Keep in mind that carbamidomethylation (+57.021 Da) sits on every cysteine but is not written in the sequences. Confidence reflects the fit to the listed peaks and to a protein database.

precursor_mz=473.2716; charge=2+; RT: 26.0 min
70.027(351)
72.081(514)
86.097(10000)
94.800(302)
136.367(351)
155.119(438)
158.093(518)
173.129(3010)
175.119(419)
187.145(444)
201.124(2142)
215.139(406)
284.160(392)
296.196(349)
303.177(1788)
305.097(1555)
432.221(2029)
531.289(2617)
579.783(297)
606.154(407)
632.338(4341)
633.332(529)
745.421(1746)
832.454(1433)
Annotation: [(72.081, "Imm-V"), (86.097, "Imm-L/I"), (158.093, "y1-NH3"), (173.129, "a2"), (175.119, "y1"), (187.145, "int(LT-CO)"), (201.124, "b2"), (215.139, "int(LT)"), (296.196, "b3-H2O"), (303.177, "y3"), (432.221, "y4"), (531.289, "y5"), (632.338, "y6"), (745.421, "y7"), (832.454, "y8")]
Best candidate: LSLTVEGAR
Confidence: confident, 99%
Mods: none; Formula: C40H72N12O14; Precursor error: -0.5 ppm; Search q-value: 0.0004; From protein: Importin N-terminal domain-containing protein (SMACR_04697, A0A8S8ZN91); Order not fixed by the main ion series: G7-A8

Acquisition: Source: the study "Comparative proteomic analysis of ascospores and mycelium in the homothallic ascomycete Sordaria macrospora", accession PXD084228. The biological source of the sample is Sordaria macrospora. Sample conditions: genotype: wild type; medium: SWG medium. The proteins had been digested by trypsin. Data were collected with HCD fragmentation on Q Exactive HF.